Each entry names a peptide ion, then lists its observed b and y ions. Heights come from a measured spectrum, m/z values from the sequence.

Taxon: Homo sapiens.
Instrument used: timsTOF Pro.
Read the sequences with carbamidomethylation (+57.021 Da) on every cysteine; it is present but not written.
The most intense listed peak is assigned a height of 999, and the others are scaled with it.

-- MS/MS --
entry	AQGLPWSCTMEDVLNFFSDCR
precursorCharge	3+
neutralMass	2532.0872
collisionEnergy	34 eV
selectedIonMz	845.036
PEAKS
{257.124, 456} b3
{370.208, 887} b4
{416.176, 496} y6++
{450.177, 392} y3
{473.198, 823} y7++
{529.740, 719} y8++
{537.209, 360} y4
{653.341, 743} b6
{684.277, 623} y5
{740.373, 72} b7
{831.345, 320} y6
{900.403, 735} b8
{945.388, 999} y7
{1001.451, 256} b9
{1058.472, 360} y8
{1082.450, 567} y17++
{1167.503, 735} y19++

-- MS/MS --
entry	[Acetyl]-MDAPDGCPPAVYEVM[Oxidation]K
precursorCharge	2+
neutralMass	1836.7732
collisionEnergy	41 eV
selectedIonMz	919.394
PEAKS
{457.175, 462} b4
{572.202, 855} b5
{629.224, 999} b6
{855.428, 409} y7
{886.307, 500} b8
{983.360, 598} b9
{1209.564, 538} y10
{1266.586, 439} y11

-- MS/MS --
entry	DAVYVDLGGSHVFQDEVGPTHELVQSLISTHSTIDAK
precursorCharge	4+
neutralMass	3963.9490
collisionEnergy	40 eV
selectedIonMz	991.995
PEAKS
{286.140, 754} b3
{449.203, 999} b4
{536.785, 663} y10++
{548.271, 563} b5
{634.341, 790} y6
{771.400, 672} y7
{776.383, 490} b7
{872.447, 227} y8
{990.523, 745} y18++
{993.466, 672} b19++
{1039.050, 690} y19++
{1067.561, 936} y20++
{1072.563, 581} y10

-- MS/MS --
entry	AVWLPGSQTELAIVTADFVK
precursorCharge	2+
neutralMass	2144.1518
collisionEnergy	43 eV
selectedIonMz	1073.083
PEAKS
{357.192, 999} b3
{393.250, 239} y3
{470.276, 809} b4
{680.361, 487} y6
{711.382, 341} b7
{779.430, 229} y7
{839.441, 273} b8
{892.514, 136} y8
{1675.890, 117} y16

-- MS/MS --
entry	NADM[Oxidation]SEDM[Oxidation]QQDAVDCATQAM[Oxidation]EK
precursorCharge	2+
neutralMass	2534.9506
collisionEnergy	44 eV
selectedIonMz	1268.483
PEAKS
{448.150, 588} b4
{494.228, 633} y4
{535.182, 999} b5
{926.287, 833} b8
{954.402, 621} y8
{1069.429, 433} y9

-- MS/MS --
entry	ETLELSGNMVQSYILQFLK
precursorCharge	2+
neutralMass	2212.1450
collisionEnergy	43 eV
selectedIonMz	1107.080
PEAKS
{260.197, 885} y2
{407.265, 464} y3
{473.224, 543} b4
{535.324, 999} y4
{586.308, 184} b5
{648.408, 526} y5
{761.492, 254} y6
{975.445, 377} b9
{1139.646, 430} y9

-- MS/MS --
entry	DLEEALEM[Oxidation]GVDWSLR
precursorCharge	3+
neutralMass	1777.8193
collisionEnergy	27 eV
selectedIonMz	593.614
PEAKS
{229.118, 999} b2
{288.203, 843} y2
{358.161, 523} b3
{375.235, 593} y3
{487.203, 468} b4
{554.758, 859} y9++
{558.241, 632} b5
{561.314, 523} y4
{611.300, 944} y10++
{671.325, 991} b6
{676.341, 827} y5
{775.410, 585} y6
{800.367, 507} b7
{832.403, 804} y14++
{832.431, 710} y7
{979.467, 203} y8
{1108.509, 468} y9

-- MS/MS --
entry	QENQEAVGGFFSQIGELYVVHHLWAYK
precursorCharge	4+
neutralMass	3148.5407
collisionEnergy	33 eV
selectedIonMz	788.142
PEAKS
{310.176, 545} y2
{500.210, 507} b4
{629.253, 320} b5
{658.351, 999} y10++
{700.290, 908} b6
{714.893, 604} y11++
{799.358, 251} b7
{807.925, 497} y13++
{817.436, 481} y6
{856.380, 828} b8
{864.467, 636} y14++
{913.401, 262} b9
{928.496, 700} y15++
{972.012, 337} y16++
{1045.547, 289} y17++
{1060.469, 299} b10
{1119.081, 358} y18++
{1152.631, 475} y9

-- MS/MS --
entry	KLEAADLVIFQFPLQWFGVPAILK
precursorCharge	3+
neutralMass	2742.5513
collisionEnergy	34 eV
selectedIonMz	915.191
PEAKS
{373.281, 377} y3
{420.745, 592} b8++
{442.266, 364} b4
{477.287, 464} b9++
{513.303, 245} b5
{515.808, 110} y9++
{541.371, 587} y5
{550.821, 329} b10++
{579.837, 228} y10++
{614.850, 372} b11++
{684.906, 403} y12++
{688.385, 469} b12++
{697.461, 193} y7
{741.414, 324} b7
{758.440, 359} y13++
{840.483, 289} b8
{844.529, 999} y8
{857.482, 639} b15++
{896.003, 579} y15++
{952.545, 206} y16++
{953.567, 337} b9
{1030.608, 188} y9
{1158.667, 39} y10
{1228.694, 259} b11
{1375.762, 377} b12
{1515.872, 259} y13

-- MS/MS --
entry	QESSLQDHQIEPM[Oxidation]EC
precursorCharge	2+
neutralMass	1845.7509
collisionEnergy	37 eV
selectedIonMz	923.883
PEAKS
{345.140, 874} b3
{455.126, 544} y3
{552.179, 999} y4
{681.222, 642} y5
{925.401, 580} b8
{1295.586, 80} b11

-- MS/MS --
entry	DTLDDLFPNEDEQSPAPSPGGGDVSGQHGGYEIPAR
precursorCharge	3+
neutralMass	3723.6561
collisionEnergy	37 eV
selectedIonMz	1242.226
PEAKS
{636.310, 794} y12++
{673.304, 529} b6
{743.358, 529} y14++
{820.372, 376} b7
{877.416, 999} y18++
{917.425, 299} b8
{969.459, 640} y20++
{999.501, 504} y9
{1453.153, 401} y29++
{1526.687, 316} y30++

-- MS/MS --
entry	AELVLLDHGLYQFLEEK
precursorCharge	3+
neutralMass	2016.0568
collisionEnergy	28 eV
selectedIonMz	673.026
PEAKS
{413.239, 999} b4
{518.282, 156} y4
{632.322, 780} y10++
{793.409, 585} y6
{802.920, 429} y13++
{908.996, 312} y15++

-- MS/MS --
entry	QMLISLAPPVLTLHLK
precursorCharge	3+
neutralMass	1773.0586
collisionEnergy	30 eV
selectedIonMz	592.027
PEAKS
{260.106, 520} b2
{260.197, 617} y2
{373.190, 980} b3
{509.326, 999} y9++
{611.388, 327} y5
{686.391, 327} b6
{724.472, 382} y6
{757.428, 276} b7
{920.593, 341} y8
{1017.646, 235} y9

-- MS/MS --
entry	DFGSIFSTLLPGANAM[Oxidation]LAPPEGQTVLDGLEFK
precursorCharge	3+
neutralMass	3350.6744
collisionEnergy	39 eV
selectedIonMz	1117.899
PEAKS
{407.156, 389} b4
{593.329, 854} y5
{765.396, 618} y14++
{800.914, 435} y15++
{821.440, 785} y7
{1023.514, 709} y19++
{1081.556, 999} b10
{1136.070, 496} y22++
{1149.615, 717} y10
{1192.612, 572} y23++
{1432.732, 168} y13
{1529.785, 701} y14